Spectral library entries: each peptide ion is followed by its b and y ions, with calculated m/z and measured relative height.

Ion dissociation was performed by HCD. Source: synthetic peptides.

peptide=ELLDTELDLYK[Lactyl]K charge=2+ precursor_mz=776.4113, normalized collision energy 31
147.11	55	y(1)
243.13	100	b(2)
347.23	50	y(2)
471.24	16	b(4)
510.29	36	y(3)
541.29	12	y(8) 2+
572.29	13	b(5)
623.38	24	y(4)
655.35	2	y(10) 2+
701.34	2	b(6)
738.40	29	y(5)
851.49	34	y(6)
929.45	5	b(8)
980.53	37	y(7)
1042.53	2	b(9)
1081.58	35	y(8)
1196.60	64	y(9)
1205.59	5	b(10)
1309.69	35	y(10)
1422.77	2	y(11)

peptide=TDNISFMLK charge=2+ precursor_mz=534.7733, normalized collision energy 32
147.11	32	y(1)
217.08	100	b(2)
260.20	28	y(2)
331.12	43	b(3)
369.71	1	y(6) 2+
391.24	22	y(3)
538.31	28	y(4)
625.34	75	y(5)
738.42	24	y(6)
852.46	46	y(7)
967.49	22	y(8)

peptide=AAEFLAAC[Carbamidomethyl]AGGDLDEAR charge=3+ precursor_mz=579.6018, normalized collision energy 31
143.08	53	b(2)
175.12	96	y(1)
246.16	23	y(2)
272.12	36	b(3)
302.16	8	y(5) 2+
359.67	2	y(6) 2+
375.20	46	y(3)
388.18	13	y(7) 2+
419.19	17	b(4)
452.21	12	y(9) 2+
490.23	91	y(4)
532.23	17	y(10) 2+
532.28	17	b(5)
567.75	1	y(11) 2+
603.31	74	y(5)
603.31	74	b(6)
674.35	8	b(7)
718.34	30	y(6)
775.36	34	y(7)
832.38	100	y(8)
833.38	44	y(16) 2+
834.38	14	b(8)
903.42	51	y(9)
905.42	10	b(9)
1063.45	13	y(10)
1134.48	4	y(11)
1134.49	4	b(12)
1205.52	8	y(12)
1247.57	2	b(13)

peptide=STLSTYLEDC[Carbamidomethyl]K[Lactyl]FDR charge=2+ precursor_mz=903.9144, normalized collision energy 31
175.12	100	y(1)
189.09	30	b(2)
290.15	6	y(2)
302.17	26	b(3)
437.21	28	y(3)
577.76	7	y(8) 2+
637.33	13	y(4)
653.31	6	b(6)
685.81	9	b(11) 2+
709.82	9	y(10) 2+
797.36	12	y(5)
816.86	1	b(13) 2+
912.39	2	y(6)
1010.47	7	b(9)
1154.51	6	y(8)
1317.58	1	y(9)
1505.66	2	y(11)
1618.74	3	y(12)
1632.71	1	b(13)

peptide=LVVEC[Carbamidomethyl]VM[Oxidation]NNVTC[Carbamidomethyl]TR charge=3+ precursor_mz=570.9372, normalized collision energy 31
175.12	65	y(1)
213.16	100	b(2)
276.17	18	y(2)
312.23	20	b(3)
318.66	3	y(5) 2+
375.68	4	y(6) 2+
432.70	1	y(7) 2+
441.27	9	b(4)
601.30	6	b(5)
847.41	3	b(7)
1011.43	1	y(8)
1174.56	4	b(10)
1270.53	3	y(10)

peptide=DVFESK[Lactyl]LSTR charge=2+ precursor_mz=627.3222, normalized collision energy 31
175.12	63	y(1)
215.10	61	b(2)
362.17	17	b(3)
363.20	29	y(3)
382.22	10	y(6) 2+
476.28	38	y(4)
491.21	5	b(4)
520.27	2	y(8) 2+
540.27	5	b(9) 2+
676.40	19	y(5)
763.43	100	y(6)
778.36	1	b(6)
892.47	52	y(7)
1039.54	61	y(8)

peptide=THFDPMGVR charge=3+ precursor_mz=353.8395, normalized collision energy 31
137.60	1	y(2) 2+
175.12	21	y(1)
231.63	1	y(4) 2+
239.11	11	b(2)
251.11	4	b(4) 2+
274.19	5	y(2)
280.15	2	y(5) 2+
299.63	1	b(5) 2+
331.21	100	y(3)
365.15	1	b(6) 2+
386.18	3	b(3)
411.20	1	y(7) 2+
443.20	1	b(8) 2+
462.25	12	y(4)
501.21	34	b(4)
559.30	2	y(5)
598.26	27	b(5)

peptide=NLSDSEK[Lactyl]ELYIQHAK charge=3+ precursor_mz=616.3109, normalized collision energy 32
147.11	39	y(1)
218.15	40	y(2)
228.13	78	b(2)
298.68	4	y(5) 2+
315.17	11	b(3)
355.21	58	y(3)
380.21	12	y(6) 2+
430.19	3	b(4)
436.75	2	y(7) 2+
483.27	42	y(4)
501.27	10	y(8) 2+
544.76	1	b(9) 2+
596.35	74	y(5)
601.33	17	y(9) 2+
646.27	11	b(6)
665.85	5	y(10) 2+
709.37	21	y(11) 2+
759.41	100	y(6)
766.88	13	y(12) 2+
810.40	33	y(13) 2+
815.39	3	b(13) 2+
846.38	4	b(7)
866.94	1	y(14) 2+
872.50	81	y(7)
975.43	4	b(8)
1001.54	50	y(8)
1088.51	1	b(9)
1201.66	20	y(9)
1330.70	2	y(10)
1417.73	4	y(11)

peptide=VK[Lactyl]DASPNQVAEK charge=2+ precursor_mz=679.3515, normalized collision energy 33
147.11	11	y(1)
276.16	6	y(2)
300.19	31	b(2)
347.19	18	y(3)
393.21	1	y(7) 2+
415.22	30	b(3)
446.26	12	y(4)
456.72	2	b(8) 2+
486.26	4	b(4)
573.29	4	b(5)
574.32	6	y(5)
629.82	5	y(11) 2+
688.36	4	y(6)
785.42	63	y(7)
872.45	36	y(8)
912.44	5	b(8)
943.48	39	y(9)
1058.51	100	y(10)
1258.63	6	y(11)